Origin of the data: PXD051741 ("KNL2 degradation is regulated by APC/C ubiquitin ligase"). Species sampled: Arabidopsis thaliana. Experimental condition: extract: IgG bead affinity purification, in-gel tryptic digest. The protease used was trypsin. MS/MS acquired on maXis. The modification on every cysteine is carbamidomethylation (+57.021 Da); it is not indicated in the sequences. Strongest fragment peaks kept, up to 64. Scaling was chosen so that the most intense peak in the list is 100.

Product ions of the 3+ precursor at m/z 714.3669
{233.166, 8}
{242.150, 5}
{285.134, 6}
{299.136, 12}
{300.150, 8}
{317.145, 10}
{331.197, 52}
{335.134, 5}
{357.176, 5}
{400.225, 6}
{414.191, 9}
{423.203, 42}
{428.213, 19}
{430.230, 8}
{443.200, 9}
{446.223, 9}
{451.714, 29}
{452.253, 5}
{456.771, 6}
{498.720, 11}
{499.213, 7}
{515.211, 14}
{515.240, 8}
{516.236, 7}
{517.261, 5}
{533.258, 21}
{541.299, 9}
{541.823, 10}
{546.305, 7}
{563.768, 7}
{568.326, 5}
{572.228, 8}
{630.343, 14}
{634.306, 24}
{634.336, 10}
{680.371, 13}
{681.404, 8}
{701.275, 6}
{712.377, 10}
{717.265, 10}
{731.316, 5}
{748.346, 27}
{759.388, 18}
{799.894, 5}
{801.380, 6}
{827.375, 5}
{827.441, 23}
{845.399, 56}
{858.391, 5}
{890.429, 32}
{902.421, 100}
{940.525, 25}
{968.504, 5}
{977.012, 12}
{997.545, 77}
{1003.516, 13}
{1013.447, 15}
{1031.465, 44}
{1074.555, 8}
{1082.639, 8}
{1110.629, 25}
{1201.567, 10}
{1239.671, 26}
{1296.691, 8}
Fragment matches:
331.20 y3
446.22 y4
533.26 y5
634.31 y6
748.35 y7
845.40 y8
423.20 y8++
902.42 y9
451.71 y9++
1031.47 y10
516.24 y10++
1201.57 y12
799.89 y15++
977.01 y18++
317.15 b3
430.23 b4
680.37 b6
827.44 b7
940.53 b8
997.55 b9
1110.63 b10
1239.67 b11
1296.69 b12
428.21 y4-H2O
515.24 y5-H2O
731.32 y7-NH3
443.20 y9-NH3++
1013.45 y10-H2O
563.77 y11-H2O++
299.14 b3-H2O
1082.64 a10
242.15 int(QI)
285.13 int(HF)
357.18 int(GIEG)
515.21 int(PNTSD)
Top candidate: STQILHFLGIEGPNTSDPSK (almost certain, 99%)
Modified residues: none; Chemical formula: C94H149N25O32; Theoretical neutral mass: 2140.0800 Da; Mass error: -0.5 ppm; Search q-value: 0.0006; Protein match: Coatomer subunit gamma (At4g34450, Q0WW26); Termini: one end was not made by the enzyme; Residues whose order the peaks leave open: S1-T2, P18-K20